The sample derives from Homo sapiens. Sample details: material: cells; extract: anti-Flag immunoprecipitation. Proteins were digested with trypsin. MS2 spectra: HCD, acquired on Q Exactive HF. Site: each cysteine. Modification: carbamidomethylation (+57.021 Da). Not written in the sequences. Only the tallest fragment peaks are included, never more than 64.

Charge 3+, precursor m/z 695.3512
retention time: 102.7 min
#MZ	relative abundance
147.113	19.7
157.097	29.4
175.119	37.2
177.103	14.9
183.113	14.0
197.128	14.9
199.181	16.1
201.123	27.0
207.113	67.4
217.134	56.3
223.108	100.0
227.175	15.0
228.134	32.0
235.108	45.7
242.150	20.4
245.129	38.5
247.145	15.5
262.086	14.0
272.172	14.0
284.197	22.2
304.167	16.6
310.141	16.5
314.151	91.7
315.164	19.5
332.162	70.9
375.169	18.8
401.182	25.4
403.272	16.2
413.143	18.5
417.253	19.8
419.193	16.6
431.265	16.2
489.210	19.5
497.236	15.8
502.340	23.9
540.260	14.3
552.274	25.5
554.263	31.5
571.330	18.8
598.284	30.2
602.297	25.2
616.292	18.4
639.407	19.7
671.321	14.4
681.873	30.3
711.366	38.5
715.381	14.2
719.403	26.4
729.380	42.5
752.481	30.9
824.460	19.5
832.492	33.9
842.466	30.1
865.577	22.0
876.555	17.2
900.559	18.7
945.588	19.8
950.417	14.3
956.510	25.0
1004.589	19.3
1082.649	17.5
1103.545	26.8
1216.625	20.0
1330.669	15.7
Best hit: VGASEATLLNM(ox)LNISPFSFG
Posterior probability: 99%
Precursor error: +1.0 ppm; Explained intensity: 43%; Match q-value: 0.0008; Observed mass: 2083.032 Da; Termini: one end was not made by the enzyme; Residues the ladder does not order: V1-G2, E5-T7, I14-S15, P16-F17, F19-G20
Peak assignments:
* 223.108 = y2
* 310.141 = y3
* 554.263 = y5
* 157.097 = b2
* 228.134 = b3
* 315.164 = b4
* 616.292 = b7
* 729.380 = b8
* 842.466 = b9
* 956.510 = b10
* 1103.545 = b11
* 1216.625 = b12
* 1330.669 = b13
* 497.236 = b6-H2O
* 598.284 = b7-H2O
* 711.366 = b8-H2O
* 824.460 = b9-H2O
* 314.151 = int SPF-H2O
* 332.162 = int SPF
* 375.169 = int LNM(ox)
* 419.193 = int SPFS
* 489.210 = int NM(ox)LN